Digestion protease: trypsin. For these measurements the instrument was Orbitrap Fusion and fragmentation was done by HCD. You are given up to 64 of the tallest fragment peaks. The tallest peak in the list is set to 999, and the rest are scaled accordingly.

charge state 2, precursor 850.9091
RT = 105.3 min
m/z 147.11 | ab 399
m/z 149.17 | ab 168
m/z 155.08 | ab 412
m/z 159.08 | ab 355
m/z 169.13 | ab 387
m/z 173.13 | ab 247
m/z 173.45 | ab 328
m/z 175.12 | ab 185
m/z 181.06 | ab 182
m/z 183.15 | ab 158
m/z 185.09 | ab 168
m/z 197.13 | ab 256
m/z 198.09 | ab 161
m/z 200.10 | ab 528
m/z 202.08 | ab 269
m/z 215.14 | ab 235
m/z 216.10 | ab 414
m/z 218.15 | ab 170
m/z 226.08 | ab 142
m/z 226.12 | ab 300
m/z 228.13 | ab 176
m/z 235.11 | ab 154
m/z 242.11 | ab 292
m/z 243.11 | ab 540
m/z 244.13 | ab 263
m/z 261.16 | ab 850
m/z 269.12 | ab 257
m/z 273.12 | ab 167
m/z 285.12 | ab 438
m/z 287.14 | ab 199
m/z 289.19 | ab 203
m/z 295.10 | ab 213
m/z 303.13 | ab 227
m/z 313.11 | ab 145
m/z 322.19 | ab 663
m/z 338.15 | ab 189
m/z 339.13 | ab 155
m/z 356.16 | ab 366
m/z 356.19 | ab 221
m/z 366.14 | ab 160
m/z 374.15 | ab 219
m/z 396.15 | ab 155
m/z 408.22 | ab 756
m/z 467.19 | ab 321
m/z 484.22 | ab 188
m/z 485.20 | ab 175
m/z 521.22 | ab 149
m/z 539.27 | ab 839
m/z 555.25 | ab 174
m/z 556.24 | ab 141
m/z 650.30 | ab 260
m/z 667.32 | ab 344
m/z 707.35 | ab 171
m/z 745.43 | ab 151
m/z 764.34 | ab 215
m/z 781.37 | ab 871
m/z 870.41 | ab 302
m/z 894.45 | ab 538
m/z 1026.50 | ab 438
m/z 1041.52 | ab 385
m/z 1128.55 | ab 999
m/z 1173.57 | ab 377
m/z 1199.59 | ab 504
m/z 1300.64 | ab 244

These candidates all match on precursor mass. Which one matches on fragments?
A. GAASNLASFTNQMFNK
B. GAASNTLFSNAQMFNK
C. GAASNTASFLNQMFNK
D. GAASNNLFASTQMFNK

C; GAASNTASFLNQMFNK. b and y ion matches: 9 for A, 9 for B, 13 for C and 8 for D.

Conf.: firm
Peak assignments:
147.11	y1+
261.16	y2+
408.22	y3+
539.27	y4+
667.32	y5+
781.37	y6+
894.45	y7+
1041.52	y8+
1128.55	y9+
1199.59	y10+
1300.64	y11+
200.10	b3+
287.14	b4+
244.13	y2-NH3+
650.30	y5-NH3+
764.34	y6-NH3+
269.12	b4-H2O+
484.22	b6-H2O+
485.20	b6-NH3+
555.25	b7-H2O+
556.24	b7-NH3+
159.08	internal AS
198.09	internal NT-H2O
202.08	internal SN
216.10	internal NT
228.13	internal LN
235.11	internal SF
243.11	internal NQ
273.12	internal ASN
285.12	internal SNT-H2O
303.13	internal SNT
356.19	internal LNQ
374.15	internal NQM
521.22	internal NQMF
Apparently also in the isolation window: EISPVFGVYGNVDFR, 2+, precursor 849.93. Ions: y1+ 175.12, y2+ 322.19, y6+ 707.35, y7+ 870.41, y9+ 1026.50, y10+ 1173.57